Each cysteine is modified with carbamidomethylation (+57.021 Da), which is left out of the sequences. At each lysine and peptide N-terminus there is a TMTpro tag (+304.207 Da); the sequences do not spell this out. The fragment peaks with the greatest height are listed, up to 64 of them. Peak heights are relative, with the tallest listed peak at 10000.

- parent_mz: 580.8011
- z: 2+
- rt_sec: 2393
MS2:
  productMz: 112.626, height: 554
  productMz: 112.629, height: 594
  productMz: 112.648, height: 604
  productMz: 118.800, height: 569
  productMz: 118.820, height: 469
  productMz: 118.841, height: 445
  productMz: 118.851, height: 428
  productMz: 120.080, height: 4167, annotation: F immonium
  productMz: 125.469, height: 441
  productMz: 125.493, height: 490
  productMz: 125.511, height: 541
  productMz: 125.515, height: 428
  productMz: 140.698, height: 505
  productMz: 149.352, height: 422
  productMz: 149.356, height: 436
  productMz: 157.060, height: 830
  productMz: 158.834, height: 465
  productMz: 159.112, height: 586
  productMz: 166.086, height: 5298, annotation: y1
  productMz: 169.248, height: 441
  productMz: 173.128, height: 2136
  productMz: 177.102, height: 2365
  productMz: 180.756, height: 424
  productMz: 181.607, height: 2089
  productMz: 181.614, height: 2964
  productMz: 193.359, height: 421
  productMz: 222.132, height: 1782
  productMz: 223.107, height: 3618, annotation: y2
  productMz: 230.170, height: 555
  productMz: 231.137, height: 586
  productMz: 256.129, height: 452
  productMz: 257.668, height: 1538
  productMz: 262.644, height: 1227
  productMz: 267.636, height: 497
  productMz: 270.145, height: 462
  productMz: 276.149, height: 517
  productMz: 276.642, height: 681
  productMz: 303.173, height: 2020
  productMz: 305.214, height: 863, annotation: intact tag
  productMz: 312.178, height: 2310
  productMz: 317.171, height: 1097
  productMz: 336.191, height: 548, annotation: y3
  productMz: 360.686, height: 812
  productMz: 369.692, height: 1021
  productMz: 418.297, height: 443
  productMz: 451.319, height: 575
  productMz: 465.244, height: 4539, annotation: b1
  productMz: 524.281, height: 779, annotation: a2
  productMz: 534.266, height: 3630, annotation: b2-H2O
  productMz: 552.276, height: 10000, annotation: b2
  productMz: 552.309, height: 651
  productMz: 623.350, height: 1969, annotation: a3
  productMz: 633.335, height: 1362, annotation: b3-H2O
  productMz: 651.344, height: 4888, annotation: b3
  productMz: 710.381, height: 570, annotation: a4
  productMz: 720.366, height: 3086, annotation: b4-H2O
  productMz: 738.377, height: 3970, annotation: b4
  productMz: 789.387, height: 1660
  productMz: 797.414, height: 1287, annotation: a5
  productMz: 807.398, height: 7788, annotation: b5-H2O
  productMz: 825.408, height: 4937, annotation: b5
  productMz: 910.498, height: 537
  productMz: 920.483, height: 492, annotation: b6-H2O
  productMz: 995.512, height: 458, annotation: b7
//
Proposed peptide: CSVSSLGF
Confidence in the match: confident
Modified residues: only the fixed ones
Elemental formula: C44[13C]7H82N10[15N]2O16S
Error: +0.7 ppm
Share of listed intensity explained: 62%
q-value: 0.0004
From protein: DNA repair protein RAD50 (RAD50, Q92878)
Observed mass: 1159.588 Da
Order taken from the database: none

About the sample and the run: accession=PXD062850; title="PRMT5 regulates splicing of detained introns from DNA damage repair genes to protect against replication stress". The sample material stems from Homo sapiens. Sample conditions: material: Merkel cell carcinoma cells. The digesting enzyme was trypsin. The spectra come from Orbitrap Eclipse, and fragmentation was by HCD.